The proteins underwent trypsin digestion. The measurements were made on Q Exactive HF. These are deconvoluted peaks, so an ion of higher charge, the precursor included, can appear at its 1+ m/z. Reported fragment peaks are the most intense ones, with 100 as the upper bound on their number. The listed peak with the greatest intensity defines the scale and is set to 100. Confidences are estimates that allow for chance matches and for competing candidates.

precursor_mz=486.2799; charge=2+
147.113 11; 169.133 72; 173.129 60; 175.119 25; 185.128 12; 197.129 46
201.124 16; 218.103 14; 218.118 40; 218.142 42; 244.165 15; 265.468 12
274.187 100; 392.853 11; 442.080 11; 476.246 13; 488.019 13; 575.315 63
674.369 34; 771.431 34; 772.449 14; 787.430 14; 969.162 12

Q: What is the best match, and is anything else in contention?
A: SIPVVSDVR, 0.99

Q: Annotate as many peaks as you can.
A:
  169.133 int. PV-CO
  173.129 a2
  175.119 y1
  197.129 int. PV
  201.124 b2
  274.187 y2
  476.246 y4
  575.315 y5
  771.431 y7

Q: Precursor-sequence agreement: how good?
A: The error is +0.5 ppm relative to the theoretical m/z of 486.2796.

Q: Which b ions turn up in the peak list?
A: b2.